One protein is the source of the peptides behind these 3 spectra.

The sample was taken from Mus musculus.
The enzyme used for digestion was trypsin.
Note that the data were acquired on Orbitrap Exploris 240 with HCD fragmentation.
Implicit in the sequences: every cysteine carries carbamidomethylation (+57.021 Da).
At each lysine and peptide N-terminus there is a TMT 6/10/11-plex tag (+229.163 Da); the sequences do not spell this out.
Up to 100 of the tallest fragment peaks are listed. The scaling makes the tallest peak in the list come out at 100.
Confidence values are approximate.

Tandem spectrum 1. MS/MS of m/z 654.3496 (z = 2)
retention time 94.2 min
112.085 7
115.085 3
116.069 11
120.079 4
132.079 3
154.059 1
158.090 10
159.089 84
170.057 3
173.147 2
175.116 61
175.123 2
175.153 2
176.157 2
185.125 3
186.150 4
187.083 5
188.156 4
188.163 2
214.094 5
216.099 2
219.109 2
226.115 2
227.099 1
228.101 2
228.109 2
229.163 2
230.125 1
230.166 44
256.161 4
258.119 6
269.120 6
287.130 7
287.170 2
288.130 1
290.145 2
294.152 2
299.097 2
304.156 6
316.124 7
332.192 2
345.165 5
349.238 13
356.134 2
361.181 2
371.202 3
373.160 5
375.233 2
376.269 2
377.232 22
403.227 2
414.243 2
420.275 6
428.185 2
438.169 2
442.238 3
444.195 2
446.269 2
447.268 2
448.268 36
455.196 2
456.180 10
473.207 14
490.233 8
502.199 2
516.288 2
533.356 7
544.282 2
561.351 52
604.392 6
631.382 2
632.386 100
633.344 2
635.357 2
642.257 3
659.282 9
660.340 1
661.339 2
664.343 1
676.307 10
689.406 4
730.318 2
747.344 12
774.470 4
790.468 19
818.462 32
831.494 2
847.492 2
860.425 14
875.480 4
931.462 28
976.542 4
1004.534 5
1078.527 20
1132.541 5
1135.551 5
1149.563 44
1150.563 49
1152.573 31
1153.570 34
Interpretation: FALAWWER
How sure: 0.99
Not ruled out: nothing close
Interpreted peaks: b4 = 632.386 | W immonium = 159.089 | y1 = 175.116 | b3 = 561.351 | whole tag = 230.166 | b2 = 448.268 | b5 = 818.462 | y7 = 931.462 | b1 = 377.232 | a5 = 790.468 | y6 = 860.425 | y3-NH3 = 473.207 | a1 = 349.238 | y5 = 747.344 | y4 = 676.307 | y1-NH3 = 158.090 | y4-NH3 = 659.282 | y3 = 490.233 | int(WE) = 316.124 | a3 = 533.356 | R-NH3 immonium = 112.085 | y2-NH3 = 287.130 | y2 = 304.156 | int(AW) = 258.119 | a4 = 604.392 | a2 = 420.275 | b6 = 1004.534 | int(WW-CO) = 345.165 | int(WW) = 373.160 | F immonium = 120.079 | a6 = 976.542 | int(ALA) = 256.161 | int(AL) = 185.125 | int(ALAW) = 442.238 | int(LAW) = 371.202 | int(AWW) = 444.195 | y5-NH3 = 730.318 | int(WWE) = 502.199 | int(WE-CO) = 288.130 | int(AW-CO) = 230.125

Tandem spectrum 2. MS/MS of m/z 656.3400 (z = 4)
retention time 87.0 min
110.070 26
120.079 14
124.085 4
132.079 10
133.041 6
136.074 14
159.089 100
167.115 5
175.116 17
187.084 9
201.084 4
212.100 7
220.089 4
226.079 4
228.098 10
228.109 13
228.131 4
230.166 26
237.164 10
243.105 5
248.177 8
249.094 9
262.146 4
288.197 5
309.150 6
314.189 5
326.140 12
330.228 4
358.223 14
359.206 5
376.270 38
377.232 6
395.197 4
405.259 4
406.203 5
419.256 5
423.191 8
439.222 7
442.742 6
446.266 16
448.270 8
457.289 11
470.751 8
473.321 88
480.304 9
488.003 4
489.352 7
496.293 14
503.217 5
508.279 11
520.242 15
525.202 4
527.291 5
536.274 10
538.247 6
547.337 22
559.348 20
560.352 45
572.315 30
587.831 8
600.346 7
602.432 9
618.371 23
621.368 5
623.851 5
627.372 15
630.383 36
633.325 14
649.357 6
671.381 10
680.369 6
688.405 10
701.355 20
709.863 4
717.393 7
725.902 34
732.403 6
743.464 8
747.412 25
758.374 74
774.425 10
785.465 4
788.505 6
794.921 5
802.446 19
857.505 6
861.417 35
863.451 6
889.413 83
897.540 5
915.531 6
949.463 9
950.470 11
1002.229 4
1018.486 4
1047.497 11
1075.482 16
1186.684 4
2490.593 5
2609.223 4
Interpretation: QVDEGMWPPPNNLLNQSPK
How sure: 0.99
Not ruled out: nothing close
Interpreted peaks: W immonium = 159.089 | y2 = 473.321 | b6 = 889.413 | b5 = 758.374 | y3 = 560.352 | y1 = 376.270 | a6 = 861.417 | y11++ = 725.902 | b3 = 572.315 | whole tag = 230.166 | b4 = 701.355 | y5 = 802.446 | b7 = 1075.482 | int(PPPNN) = 520.242 | b1 = 358.223 | int(PPPNNL) = 633.325 | int(PNN) = 326.140 | a7 = 1047.497 | b2 = 457.289 | y4 = 688.405 | y2++ = 237.164 | y4-NH3 = 671.381 | int(PPNNL) = 536.274 | y12++ = 774.425 | int(PPNN) = 423.191 | int(PNNL) = 439.222 | y11-NH3++ = 717.393 | int(PN) = 212.100 | int(PPN) = 309.150 | y6 = 915.531 | int(PPNNLL) = 649.357 | int(PPPN) = 406.203 | int(NQ) = 243.105 | int(NL) = 228.131 | a1 = 330.228
Probably mixed in: FAVAESDCNLAIALSR (3+, m/z 656.01): y1 = 175.116 | y2 = 262.146 | y4 = 446.266 | b2 = 448.270 | b3 = 547.337 | y5 = 559.348 | b4 = 618.371 | y6 = 630.383 | y7 = 743.464 | b5 = 747.412 | y8 = 857.505 | b7 = 949.463

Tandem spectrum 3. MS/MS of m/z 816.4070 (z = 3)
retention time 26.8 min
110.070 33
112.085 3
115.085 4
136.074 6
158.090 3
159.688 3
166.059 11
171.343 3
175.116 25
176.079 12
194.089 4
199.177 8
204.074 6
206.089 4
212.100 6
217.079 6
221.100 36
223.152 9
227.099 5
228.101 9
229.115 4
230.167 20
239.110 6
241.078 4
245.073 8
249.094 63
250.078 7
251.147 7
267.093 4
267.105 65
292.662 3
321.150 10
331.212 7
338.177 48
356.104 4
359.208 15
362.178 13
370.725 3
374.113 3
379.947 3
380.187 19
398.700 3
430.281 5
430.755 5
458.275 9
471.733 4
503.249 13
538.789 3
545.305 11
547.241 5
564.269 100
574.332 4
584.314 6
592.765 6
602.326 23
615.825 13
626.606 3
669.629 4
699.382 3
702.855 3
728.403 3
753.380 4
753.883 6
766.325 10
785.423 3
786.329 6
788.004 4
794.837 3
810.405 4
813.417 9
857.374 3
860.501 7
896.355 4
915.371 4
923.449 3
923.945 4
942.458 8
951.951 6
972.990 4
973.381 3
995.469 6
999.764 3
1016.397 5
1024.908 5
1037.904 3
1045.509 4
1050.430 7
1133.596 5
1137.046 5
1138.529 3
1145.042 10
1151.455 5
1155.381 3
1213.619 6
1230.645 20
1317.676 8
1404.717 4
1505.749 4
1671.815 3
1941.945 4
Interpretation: EVSGPNETSSPGSEKPSGSR
How sure: 0.99
Not ruled out: nothing close
Interpreted peaks: y1 = 175.116 | b4 = 602.326 | y10 = 1230.645 | whole tag = 230.167 | b1 = 359.208 | y5 = 503.249 | y10++ = 615.825 | b3 = 545.305 | b2 = 458.275 | b6 = 813.417 | y11 = 1317.676 | b7 = 942.458 | y6 = 860.501 | a1 = 331.212 | y17++ = 951.951 | y10-NH3 = 1213.619 | y18++ = 995.469 | b4-H2O = 584.314 | y13++ isotope = 753.883 | y9 = 1133.596 | a2 = 430.281 | y6++ = 430.755 | b19++ = 1137.046 | y16++ isotope = 923.945 | y12 = 1404.717 | b15++ = 972.990 | y13 = 1505.749 | p-H2O+++ = 810.405 | a4 = 574.332 | y13++ = 753.380 | R-NH3 immonium = 112.085 | b5 = 699.382 | a6 = 785.423 | y12++ = 702.855 | y16++ = 923.449 | y1-NH3 = 158.090 | y8++ = 538.789 | int(PGSEK) = 728.403

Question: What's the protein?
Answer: SRC kinase signaling inhibitor 1 (Srcin1, Q9QWI6).

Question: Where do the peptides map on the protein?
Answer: FALAWWER (10-17), QVDEGMWPPPNNLLNQSPK (895-913), EVSGPNETSSPGSEKPSGSR (1213-1232).

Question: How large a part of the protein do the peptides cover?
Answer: They cover 4% of the protein, 47 of its 1250 residues.